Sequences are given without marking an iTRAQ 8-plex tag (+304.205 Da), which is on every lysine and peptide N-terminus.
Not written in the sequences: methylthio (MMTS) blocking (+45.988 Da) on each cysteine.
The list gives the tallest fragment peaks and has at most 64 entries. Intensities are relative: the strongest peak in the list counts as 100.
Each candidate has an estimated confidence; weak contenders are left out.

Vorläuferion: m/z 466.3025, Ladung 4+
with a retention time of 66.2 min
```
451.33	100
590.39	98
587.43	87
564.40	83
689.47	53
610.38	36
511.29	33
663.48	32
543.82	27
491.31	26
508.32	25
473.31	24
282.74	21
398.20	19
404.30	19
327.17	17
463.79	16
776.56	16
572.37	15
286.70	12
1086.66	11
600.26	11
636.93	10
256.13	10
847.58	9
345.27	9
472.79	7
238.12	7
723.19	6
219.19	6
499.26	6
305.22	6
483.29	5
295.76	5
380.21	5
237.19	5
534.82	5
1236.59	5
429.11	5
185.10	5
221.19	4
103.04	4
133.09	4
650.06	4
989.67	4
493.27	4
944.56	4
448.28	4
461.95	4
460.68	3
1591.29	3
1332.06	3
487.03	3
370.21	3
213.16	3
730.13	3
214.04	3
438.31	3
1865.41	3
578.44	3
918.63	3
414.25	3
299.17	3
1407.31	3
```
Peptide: VSVVPSAAALVIK
P(correct): 0.99
Could also be: none
Modifications: only the fixed ones
Elemental formula: C72[13C]14H152N20[15N]2O22
Theoretical neutral mass: 1861.1862 Da
Mass error: -2.8 ppm
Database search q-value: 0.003
Neutral mass: 1861.181 Da
Residues the ladder does not order: V1-S2, P5-S6
Fragment ions: internal PS = 185.10, internal LV = 213.16, internal PSA-H2O = 238.12, internal PSA = 256.13, whole tag = 305.22, internal PSAA = 327.17, internal PSAAA = 398.20, y1+ = 451.33, b2-H2O+ = 473.31, b2+ = 491.31, internal PSAAAL = 511.29, y2+ = 564.40, b3-H2O+ = 572.37, b3+ = 590.39, y10++ = 636.93, y3+ = 663.48, b4+ = 689.47, y4+ = 776.56, y5+ = 847.58, y6+ = 918.63, b7+ = 944.56, y7+ = 989.67, b9+ = 1086.66

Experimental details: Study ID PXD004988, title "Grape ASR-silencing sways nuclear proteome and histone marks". The sample derives from Vitis vinifera. The study examines how RNAi knockdown of the grape ASR gene VvMSA affects the nuclear proteome of embryogenic cells. Nuclear proteins from wild-type and VvMSA-RNAi cells, four biological replicates each, were split into three sequential extraction fractions. Each fraction set was compared by iTRAQ 8-plex after SCX peptide fractionation. Sample conditions: strain: 41B embryogenic cell line; material: nuclei of embryogenic suspension cells; medium: half-strength MS medium with glycerol, maltose and naphthoxyacetic acid; extract: NaCl fraction (nucleosolic proteins); itraq mix: wild type (4 channels) and VvMSA-RNAi (4 channels). Proteolytic enzyme: trypsin. Acquired on LTQ Orbitrap Velos.